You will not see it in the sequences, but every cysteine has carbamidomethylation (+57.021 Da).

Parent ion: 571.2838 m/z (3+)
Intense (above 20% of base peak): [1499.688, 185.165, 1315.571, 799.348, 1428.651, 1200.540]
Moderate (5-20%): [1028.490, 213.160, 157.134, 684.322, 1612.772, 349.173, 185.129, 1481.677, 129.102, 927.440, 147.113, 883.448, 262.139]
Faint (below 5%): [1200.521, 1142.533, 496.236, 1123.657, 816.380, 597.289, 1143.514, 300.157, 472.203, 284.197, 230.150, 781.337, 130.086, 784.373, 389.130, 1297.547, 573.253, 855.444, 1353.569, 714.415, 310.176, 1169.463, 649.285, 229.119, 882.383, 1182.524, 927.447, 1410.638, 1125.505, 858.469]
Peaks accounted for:
| m/z | ion |
|---|---|
| 147.113 | y1 |
| 262.139 | y2 |
| 349.173 | y3 |
| 496.236 | y4 |
| 597.289 | y5 |
| 684.322 | y6 |
| 799.348 | y7 |
| 927.440 | y8 |
| 1028.490 | y9 |
| 1143.514 | y10 |
| 1200.540 | y11 |
| 1315.571 | y12 |
| 1428.651 | y13 |
| 1499.688 | y14 |
| 1612.772 | y15 |
| 213.160 | b2 |
| 284.197 | b3 |
| 129.102 | y1-H2O |
| 130.086 | y1-NH3 |
| 781.337 | y7-H2O |
| 1125.505 | y10-H2O |
| 1182.524 | y11-H2O |
| 1297.547 | y12-H2O |
| 649.285 | y12-H2O^2 |
| 1410.638 | y13-H2O |
| 1481.677 | y14-H2O |
| 185.165 | a2 |
| 157.134 | internal IA-CO |
| 185.129 | internal IA |
| 229.119 | internal LD |
| 230.150 | internal TK |
| 300.157 | internal ALD |
| 389.130 | internal DGDT |
Sequence: VIALDGDTKN(+0.98)STFSDK (prob. 0.99)
PTMs: deamidation on N10 | Elemental formula: C73H118N18O29 | Precursor error: -1.0 ppm | Share of listed intensity explained: 91% | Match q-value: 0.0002 | Stretches of unproven order: none

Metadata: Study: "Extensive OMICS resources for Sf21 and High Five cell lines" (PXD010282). The study's record names Spodoptera frugiperda and Trichoplusia ni. The peptides result from digestion with trypsin. Peaks come from MaxQuant's processed lists, in which most multiply charged fragments are given as 1+.